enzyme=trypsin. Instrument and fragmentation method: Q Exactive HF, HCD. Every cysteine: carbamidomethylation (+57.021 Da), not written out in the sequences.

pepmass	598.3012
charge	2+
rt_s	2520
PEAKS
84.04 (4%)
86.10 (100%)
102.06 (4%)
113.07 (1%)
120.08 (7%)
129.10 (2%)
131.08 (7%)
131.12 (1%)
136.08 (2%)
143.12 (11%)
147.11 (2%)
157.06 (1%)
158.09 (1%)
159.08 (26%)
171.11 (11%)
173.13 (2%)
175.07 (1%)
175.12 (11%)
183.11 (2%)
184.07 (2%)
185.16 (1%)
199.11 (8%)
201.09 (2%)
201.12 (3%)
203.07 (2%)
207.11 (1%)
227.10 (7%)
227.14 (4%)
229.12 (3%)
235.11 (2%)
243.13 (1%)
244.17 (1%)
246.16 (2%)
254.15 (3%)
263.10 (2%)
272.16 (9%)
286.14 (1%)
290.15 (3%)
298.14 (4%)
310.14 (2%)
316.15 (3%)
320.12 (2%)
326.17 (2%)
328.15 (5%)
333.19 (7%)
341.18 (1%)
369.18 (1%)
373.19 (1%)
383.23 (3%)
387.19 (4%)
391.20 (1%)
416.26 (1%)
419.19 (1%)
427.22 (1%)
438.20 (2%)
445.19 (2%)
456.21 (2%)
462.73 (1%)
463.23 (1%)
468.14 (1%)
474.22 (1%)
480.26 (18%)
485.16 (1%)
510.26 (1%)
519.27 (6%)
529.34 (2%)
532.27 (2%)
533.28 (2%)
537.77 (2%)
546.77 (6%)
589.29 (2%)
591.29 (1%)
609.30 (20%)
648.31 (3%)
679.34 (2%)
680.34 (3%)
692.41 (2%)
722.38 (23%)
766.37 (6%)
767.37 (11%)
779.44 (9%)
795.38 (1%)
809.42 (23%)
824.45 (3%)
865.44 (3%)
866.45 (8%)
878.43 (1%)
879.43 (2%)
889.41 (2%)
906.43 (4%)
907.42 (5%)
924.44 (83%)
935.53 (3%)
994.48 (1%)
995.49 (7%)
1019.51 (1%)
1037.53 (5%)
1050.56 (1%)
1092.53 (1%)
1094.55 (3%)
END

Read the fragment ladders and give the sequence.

Precursor m/z 598.3012, charge 2+, neutral mass 1194.588 Da.

y ions in order from the C-terminus, measured from water plus a proton (19.018):
y1 175.12: +156.10 = R
y2 246.16: +71.04 = A
y3 333.19: +87.03 = S
y4 480.26: +147.07 = F
y5 609.30: +129.04 = E
y6 722.38: +113.08 = L/I
y7 809.42: +87.04 = S
y8 924.44: +115.02 = a mass that would fit D
y9 1037.53: +113.09 = L/I
y10 1094.55: +57.02 = G
Between the last y ion and the whole peptide (MH+): 101.05 = T

b ladder as read from the N-terminus, with a proton (1.007) as the base:
b2 159.08: +158.07 = possibly A + S, or G + T (order not shown)
b3 272.16: +113.08 = L/I
b4 387.19: +115.03 = a mass that would fit D
b5 474.22: +87.03 = S

From these steps alone: TGL[115.03 Da]SLEFSAR. L = Leu or Ile.

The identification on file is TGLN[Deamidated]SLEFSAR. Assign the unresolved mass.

115.03 = N[Deamidated] (calculated 115.027)
The whole peptide comes to 1194.588 Da, against 1194.588 measured.

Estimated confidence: secure, 99%
Peak assignments: 84.04 imm(E-18), 86.10 imm(L/I), 102.06 imm(E), 120.08 imm(F), 131.08 a2, 143.12 int GL-28, 158.09 y1-17, 159.08 b2, 171.11 int GL, 173.13 int SL-28, 175.07 int N[Deamidated]S-28, 175.12 y1, 183.11 int SL-18, 201.12 int SL, 203.07 int N[Deamidated]S, 207.11 int FS-28, 229.12 int LN[Deamidated], 235.11 int FS, 243.13 int LE, 244.17 a3, 246.16 y2, 254.15 b3-18, 272.16 b3, 286.14 int GLN[Deamidated], 298.14 int LN[Deamidated]S-18, 316.15 int LN[Deamidated]S, 333.19 y3, 369.18 b4-18, 387.19 b4, 445.19 int N[Deamidated]SLE, 456.21 b5-18, 462.73 y8^2, 463.23 y4-17, 474.22 b5, 480.26 y4, 510.26 y9-18^2, 519.27 y9^2, 589.29 precursor-18^2, 591.29 y5-18, 609.30 y5, 722.38 y6, 809.42 y7, 906.43 y8-18, 907.42 y8-17, 924.44 y8, 1019.51 y9-18, 1037.53 y9, 1094.55 y10